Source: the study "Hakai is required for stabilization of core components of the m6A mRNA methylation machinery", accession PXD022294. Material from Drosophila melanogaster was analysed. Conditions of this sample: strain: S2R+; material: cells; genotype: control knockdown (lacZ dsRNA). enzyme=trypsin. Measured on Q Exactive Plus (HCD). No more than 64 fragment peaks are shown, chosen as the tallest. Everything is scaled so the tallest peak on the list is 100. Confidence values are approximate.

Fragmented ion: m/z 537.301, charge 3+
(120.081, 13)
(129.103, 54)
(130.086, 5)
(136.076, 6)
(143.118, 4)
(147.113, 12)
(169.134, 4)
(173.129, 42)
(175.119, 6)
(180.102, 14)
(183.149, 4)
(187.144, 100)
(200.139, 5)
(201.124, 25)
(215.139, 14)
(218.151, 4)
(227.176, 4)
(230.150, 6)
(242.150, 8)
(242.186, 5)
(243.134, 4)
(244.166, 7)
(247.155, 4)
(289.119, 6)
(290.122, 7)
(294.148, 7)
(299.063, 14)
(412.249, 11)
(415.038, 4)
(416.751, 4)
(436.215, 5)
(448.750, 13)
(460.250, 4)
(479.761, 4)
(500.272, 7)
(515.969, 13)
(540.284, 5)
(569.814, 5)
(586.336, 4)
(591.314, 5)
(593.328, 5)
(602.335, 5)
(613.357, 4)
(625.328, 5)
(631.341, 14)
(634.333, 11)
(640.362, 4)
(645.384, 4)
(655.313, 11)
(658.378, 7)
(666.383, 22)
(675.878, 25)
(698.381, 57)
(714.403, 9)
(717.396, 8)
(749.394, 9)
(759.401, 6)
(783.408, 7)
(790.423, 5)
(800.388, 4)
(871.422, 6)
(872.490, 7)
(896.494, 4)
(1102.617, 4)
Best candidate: TIKELELKDFVM[+15.9949]K
P(correct): 99%
Monoisotopic mass: 1608.8797 Da
Intensity explained: 55%
Bond coverage: 9 of 12
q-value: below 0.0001
From protein: Rho-associated protein kinase (Rok, Q9U779)
Residues: 928-940
Species: Drosophila melanogaster
Measured neutral mass: 1608.881 Da
Residues the ladder does not order: T1-I2, L5-E6, F10-V11
Interpreted peaks: 120.081 immonium F; 129.103 y(1)-18; 130.086 y(1)-17; 147.113 y(1); 187.144 a(2); 215.139 b(2); 230.150 y(2)-64; 294.148 y(2); 416.751 y(7)-64^2; 448.750 y(7)^2; 500.272 int KELE; 515.969 precursor-64^3; 540.284 y(4); 569.814 y(9)^2; 591.314 y(5)-64; 602.335 y(10)-64^2; 625.328 y(10)-18^2; 634.333 y(10)^2; 655.313 y(5); 666.383 y(11)-64^2; 698.381 y(11)^2; 714.403 b(6); 783.408 y(6); 896.494 y(7)